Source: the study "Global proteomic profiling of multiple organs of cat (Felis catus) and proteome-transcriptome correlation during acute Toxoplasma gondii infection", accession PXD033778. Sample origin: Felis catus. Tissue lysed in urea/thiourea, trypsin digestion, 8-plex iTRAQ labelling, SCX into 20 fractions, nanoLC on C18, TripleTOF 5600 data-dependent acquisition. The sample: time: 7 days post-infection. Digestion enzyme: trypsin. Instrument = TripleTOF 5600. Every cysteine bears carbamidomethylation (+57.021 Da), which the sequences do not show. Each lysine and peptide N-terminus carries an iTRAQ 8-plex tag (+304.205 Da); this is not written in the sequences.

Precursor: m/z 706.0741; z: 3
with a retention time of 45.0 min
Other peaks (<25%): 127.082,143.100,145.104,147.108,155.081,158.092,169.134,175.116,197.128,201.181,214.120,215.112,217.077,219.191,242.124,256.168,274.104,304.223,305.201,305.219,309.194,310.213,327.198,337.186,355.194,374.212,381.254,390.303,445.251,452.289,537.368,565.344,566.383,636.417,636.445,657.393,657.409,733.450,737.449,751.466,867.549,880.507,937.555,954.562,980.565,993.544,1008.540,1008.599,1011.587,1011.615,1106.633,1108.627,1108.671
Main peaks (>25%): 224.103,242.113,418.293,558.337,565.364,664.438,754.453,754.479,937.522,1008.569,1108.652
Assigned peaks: 175.116 y1 +R, 374.212 y4 +AAG, 445.251 y5 +A, 558.337 y6 +L, 657.409 y7 +V, 754.453 y8 +P, 867.549 y9 +L, 954.562 y10 +S, 1011.587 y11 +G, 1108.652 y12 +P, 418.293 b1 +L, 565.364 b2 +F, 664.438 b3 +V, 751.466 b4 +S, 880.507 b5 +E, 937.522 b6 +G, 1008.569 b7 +A, 158.092 y1-NH3, 215.112 y2-NH3, 937.555 y10-NH3, 733.450 b4-H2O, 390.303 a1, 537.368 a2, 636.445 a3, 980.565 a7, 155.081 int. PG, 169.134 int. PV-CO, 197.128 int. PV, 214.120 int. AAA, 224.103 int. PGS-H2O, 242.113 int. PGS, 274.104 int. SEG, 310.213 int. LPV, 452.289 int. PVLAA
Peptide: LFVSEGAPGSLPVLAAAGR
Estimated confidence: secure
Also possible: -
Modifications: only the fixed ones
Elemental formula: C89[13C]7H158N25[15N]O27
Mass error: +0.5 ppm
Matched intensity: 70%
Bond coverage: 16 of 18
From protein: Methionine--tRNA ligase, cytoplasmic (MARS1, A0ABI7YV69)
Organism: Felis catus
Precursor neutral mass: 2115.200 Da